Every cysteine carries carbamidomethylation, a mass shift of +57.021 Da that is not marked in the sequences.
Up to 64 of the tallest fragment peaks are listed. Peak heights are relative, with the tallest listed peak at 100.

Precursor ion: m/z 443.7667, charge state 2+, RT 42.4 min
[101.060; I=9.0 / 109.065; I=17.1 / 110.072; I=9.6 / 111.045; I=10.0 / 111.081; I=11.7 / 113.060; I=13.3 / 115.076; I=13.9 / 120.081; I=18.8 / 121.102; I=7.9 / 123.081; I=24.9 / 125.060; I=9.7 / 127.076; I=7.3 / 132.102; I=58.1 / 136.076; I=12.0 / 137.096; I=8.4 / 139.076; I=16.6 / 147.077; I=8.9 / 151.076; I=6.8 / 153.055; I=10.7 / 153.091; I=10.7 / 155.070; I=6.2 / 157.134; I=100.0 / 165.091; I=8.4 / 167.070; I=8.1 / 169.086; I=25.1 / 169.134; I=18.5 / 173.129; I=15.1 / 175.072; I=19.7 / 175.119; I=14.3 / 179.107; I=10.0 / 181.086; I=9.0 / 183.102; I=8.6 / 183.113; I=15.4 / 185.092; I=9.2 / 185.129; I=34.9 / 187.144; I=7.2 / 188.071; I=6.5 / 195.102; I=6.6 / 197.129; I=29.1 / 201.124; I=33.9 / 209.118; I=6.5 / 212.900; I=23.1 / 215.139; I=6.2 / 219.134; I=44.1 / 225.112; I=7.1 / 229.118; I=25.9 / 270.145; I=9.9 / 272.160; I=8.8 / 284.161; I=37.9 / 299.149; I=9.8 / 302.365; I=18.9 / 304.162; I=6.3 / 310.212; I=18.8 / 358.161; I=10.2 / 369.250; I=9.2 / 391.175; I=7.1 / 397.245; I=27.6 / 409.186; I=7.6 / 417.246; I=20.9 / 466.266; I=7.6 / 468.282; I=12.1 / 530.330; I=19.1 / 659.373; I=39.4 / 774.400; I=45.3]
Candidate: AISPVLSSL 98%
PTMs: none
Calculated monoisotopic mass: 885.5171 Da
Precursor error: +1.9 ppm
Intensity explained: 34%
Backbone bonds with an ion: 5 of 8
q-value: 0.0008
Neutral mass: 885.519 Da
Order not fixed by the main ion series: A1-I2, P4-V5, L6-S7
Peak assignments:
[101.060; I=9.0 "none" / 109.065; I=17.1 "none" / 110.072; I=9.6 "none" / 111.045; I=10.0 "none" / 111.081; I=11.7 "none" / 113.060; I=13.3 "none" / 115.076; I=13.9 "none" / 120.081; I=18.8 "none" / 121.102; I=7.9 "none" / 123.081; I=24.9 "none" / 125.060; I=9.7 "none" / 127.076; I=7.3 "none" / 132.102; I=58.1 "y1" / 136.076; I=12.0 "none" / 137.096; I=8.4 "none" / 139.076; I=16.6 "none" / 147.077; I=8.9 "none" / 151.076; I=6.8 "none" / 153.055; I=10.7 "none" / 153.091; I=10.7 "none" / 155.070; I=6.2 "none" / 157.134; I=100.0 "a2" / 165.091; I=8.4 "none" / 167.070; I=8.1 "none" / 169.086; I=25.1 "none" / 169.134; I=18.5 "none" / 173.129; I=15.1 "none" / 175.072; I=19.7 "none" / 175.119; I=14.3 "none" / 179.107; I=10.0 "none" / 181.086; I=9.0 "none" / 183.102; I=8.6 "none" / 183.113; I=15.4 "none" / 185.092; I=9.2 "none" / 185.129; I=34.9 "b2" / 187.144; I=7.2 "none" / 188.071; I=6.5 "none" / 195.102; I=6.6 "none" / 197.129; I=29.1 "none" / 201.124; I=33.9 "y2-H2O" / 209.118; I=6.5 "none" / 212.900; I=23.1 "none" / 215.139; I=6.2 "none" / 219.134; I=44.1 "y2" / 225.112; I=7.1 "none" / 229.118; I=25.9 "none" / 270.145; I=9.9 "none" / 272.160; I=8.8 "b3" / 284.161; I=37.9 "internal SPV" / 299.149; I=9.8 "none" / 302.365; I=18.9 "none" / 304.162; I=6.3 "none" / 310.212; I=18.8 "internal PVL" / 358.161; I=10.2 "none" / 369.250; I=9.2 "none" / 391.175; I=7.1 "none" / 397.245; I=27.6 "internal ISPV" / 409.186; I=7.6 "none" / 417.246; I=20.9 "none" / 466.266; I=7.6 "none" / 468.282; I=12.1 "b5" / 530.330; I=19.1 "none" / 659.373; I=39.4 "none" / 774.400; I=45.3 "none"]

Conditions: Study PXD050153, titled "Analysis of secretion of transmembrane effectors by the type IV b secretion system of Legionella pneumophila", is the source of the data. The sample was sourced from Legionella pneumophila. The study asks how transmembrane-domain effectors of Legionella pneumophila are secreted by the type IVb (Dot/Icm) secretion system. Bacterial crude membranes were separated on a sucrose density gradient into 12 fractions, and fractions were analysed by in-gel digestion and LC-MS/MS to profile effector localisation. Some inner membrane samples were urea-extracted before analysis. Digested with trypsin. Data were collected with HCD fragmentation on Q Exactive.